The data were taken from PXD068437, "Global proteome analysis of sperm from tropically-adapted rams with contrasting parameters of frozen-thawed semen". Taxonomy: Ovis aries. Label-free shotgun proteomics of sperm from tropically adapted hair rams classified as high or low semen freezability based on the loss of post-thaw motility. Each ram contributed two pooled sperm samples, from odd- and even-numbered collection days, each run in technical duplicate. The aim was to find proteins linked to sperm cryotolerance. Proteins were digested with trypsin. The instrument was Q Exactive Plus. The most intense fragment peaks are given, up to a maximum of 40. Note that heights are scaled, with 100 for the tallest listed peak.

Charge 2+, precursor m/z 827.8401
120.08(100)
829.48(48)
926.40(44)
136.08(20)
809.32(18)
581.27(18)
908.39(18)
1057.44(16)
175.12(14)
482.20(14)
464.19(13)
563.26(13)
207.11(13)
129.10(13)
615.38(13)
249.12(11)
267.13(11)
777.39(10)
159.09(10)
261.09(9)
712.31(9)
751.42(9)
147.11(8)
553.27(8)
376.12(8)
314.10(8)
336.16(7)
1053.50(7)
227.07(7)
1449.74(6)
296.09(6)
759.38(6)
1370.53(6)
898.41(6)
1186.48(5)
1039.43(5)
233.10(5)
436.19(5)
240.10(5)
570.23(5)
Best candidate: EQSHVMDVMEDSFT [99%]
Formula: C68H103N17O27S2
Monoisotopic mass: 1653.6651 Da
Mass error: +0.3 ppm
Share of listed intensity explained: 63%
Bond coverage: 7 of 13
Residues whose order the peaks leave open: E1-H4, D7-V8, D11-S12, F13-T14
Fragment assignments: 120.08 imm(F); 233.10 internal ME-CO; 240.10 b2-H2O; 249.12 y2-H2O; 261.09 internal ME; 267.13 y2; 336.16 y3-H2O; 376.12 internal MED; 464.19 b4-H2O; 482.20 b4; 553.27 a5; 563.26 b5-H2O; 581.27 b5; 712.31 b6; 809.32 b7-H2O; 898.41 a8; 908.39 b8-H2O; 926.40 b8; 1039.43 b9-H2O; 1057.44 b9; 1186.48 b10; 1370.53 b12-H2O